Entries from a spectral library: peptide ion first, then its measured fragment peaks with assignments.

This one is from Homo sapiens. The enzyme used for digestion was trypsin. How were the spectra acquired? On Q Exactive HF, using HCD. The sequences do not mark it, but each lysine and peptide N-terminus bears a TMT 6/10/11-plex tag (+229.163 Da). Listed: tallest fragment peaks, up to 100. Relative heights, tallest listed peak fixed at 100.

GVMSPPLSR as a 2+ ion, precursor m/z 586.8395
102.06=3.0%,
110.07=11.1%,
112.09=10.1% Imm-R-NH3,
115.09=5.3%,
116.07=6.9%,
120.08=3.1%,
133.09=3.2%,
136.08=7.2%,
157.10=4.3% internal SP-CO,
157.11=3.4% y1-H2O,
158.09=16.9% y1-NH3,
173.15=7.3%,
174.16=6.6%,
175.12=74.3% y1,
175.16=7.3%,
183.15=3.5% internal PL-CO,
184.07=3.1%,
185.09=4.3% internal SP,
186.15=4.6%,
188.16=11.6%,
195.11=3.2% internal PP,
201.12=2.6% internal LS,
202.12=4.4%,
203.06=2.7%,
211.14=3.5% internal PL,
215.39=10.5%,
230.17=87.5% intact tag,
244.14=2.9% y2-H2O,
245.13=19.0% y2-NH3,
248.18=42.7%,
259.20=6.3% a1,
262.15=8.6% y2,
273.21=8.0%,
280.20=2.9%,
282.14=3.4% internal SPP,
287.19=28.7% b1,
291.22=12.3%,
293.67=9.5%,
302.67=4.0%,
308.20=9.2% internal PPL,
317.20=3.3%,
325.07=20.0%,
328.19=2.8%,
331.22=4.2%,
336.19=2.7%,
337.20=11.2%,
342.19=15.2%,
351.20=12.0%,
358.27=22.9% a2,
359.21=18.3%,
361.23=2.5%,
367.24=2.6%,
371.19=9.8%,
376.28=10.7%,
386.26=39.5% b2,
395.23=9.0% internal SPPL,
399.72=4.8%,
407.91=3.0%,
412.26=8.0%,
413.24=3.2%,
436.22=2.6%,
441.20=12.4%,
455.26=5.8% y4-NH3,
459.21=6.3%,
472.30=12.3%,
473.33=3.3%,
474.28=6.9%,
489.31=3.4% a3,
503.27=3.8%,
509.31=13.7%,
516.30=7.9%,
517.30=39.1% b3,
537.26=8.9%,
551.33=3.0% y5-H2O,
552.32=30.0% y5-NH3,
559.12=3.5%,
568.83=3.2%,
569.34=32.3% y5,
571.83=9.1%,
576.34=13.3% a4,
577.83=29.7% p-H2O 2+,
604.33=100.0% b4,
639.39=3.3%,
656.37=17.6% y6,
683.38=2.8% b5-H2O,
701.39=2.9% b5,
769.41=2.5% y7-H2O,
787.42=22.6% y7,
802.01=3.0%,
883.53=8.4% a7,
886.49=9.5% y8,
911.53=13.5% b7,
943.51=16.1%,
970.56=2.5%,
985.54=3.9%,
997.52=7.5%,
998.54=8.6%,
1000.52=5.0%,
1014.54=35.5%,
1015.54=78.7%
Reliability: 99%